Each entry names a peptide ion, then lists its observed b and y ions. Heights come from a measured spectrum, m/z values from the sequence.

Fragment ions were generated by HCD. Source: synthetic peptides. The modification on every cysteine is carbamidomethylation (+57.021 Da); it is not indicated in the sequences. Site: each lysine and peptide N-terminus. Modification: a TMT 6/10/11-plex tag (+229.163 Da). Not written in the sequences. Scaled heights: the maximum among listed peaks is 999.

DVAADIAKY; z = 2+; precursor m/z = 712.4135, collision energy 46
mz: 345.197 intensity: 969 label: b1
mz: 444.266 intensity: 370 label: b2
mz: 515.303 intensity: 370 label: b3
mz: 539.339 intensity: 130 label: y2
mz: 586.340 intensity: 140 label: b4
mz: 610.376 intensity: 120 label: y3
mz: 701.367 intensity: 999 label: b5
mz: 723.460 intensity: 80 label: y4
mz: 814.451 intensity: 110 label: b6
mz: 838.487 intensity: 20 label: y5
mz: 885.488 intensity: 60 label: b7
mz: 909.524 intensity: 20 label: y6
mz: 980.561 intensity: 10 label: y7

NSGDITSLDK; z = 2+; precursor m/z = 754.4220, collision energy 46
mz: 344.213 intensity: 350 label: b1
mz: 376.276 intensity: 529 label: y1
mz: 431.245 intensity: 130 label: b2
mz: 488.267 intensity: 90 label: b3
mz: 491.303 intensity: 110 label: y2
mz: 603.294 intensity: 999 label: b4
mz: 604.387 intensity: 40 label: y3
mz: 691.419 intensity: 60 label: y4
mz: 716.378 intensity: 100 label: b5
mz: 792.466 intensity: 50 label: y5
mz: 817.425 intensity: 60 label: b6
mz: 904.457 intensity: 30 label: b7
mz: 905.551 intensity: 20 label: y6
mz: 1132.568 intensity: 10 label: b9

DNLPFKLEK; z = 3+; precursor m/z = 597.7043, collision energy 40
mz: 345.197 intensity: 629 label: b1
mz: 376.276 intensity: 529 label: y1
mz: 459.240 intensity: 999 label: b2
mz: 488.334 intensity: 130 label: y4++
mz: 505.318 intensity: 390 label: y2
mz: 561.868 intensity: 80 label: y5++
mz: 572.324 intensity: 739 label: b3
mz: 587.355 intensity: 270 label: b6++
mz: 610.394 intensity: 839 label: y6++
mz: 618.402 intensity: 420 label: y3
mz: 643.897 intensity: 100 label: b7++
mz: 666.936 intensity: 130 label: y7++
mz: 669.377 intensity: 80 label: b4
mz: 708.419 intensity: 140 label: b8++
mz: 723.958 intensity: 190 label: y8++
mz: 816.445 intensity: 120 label: b5
mz: 975.660 intensity: 40 label: y4
mz: 1122.729 intensity: 40 label: y5
mz: 1173.703 intensity: 10 label: b6
mz: 1219.781 intensity: 140 label: y6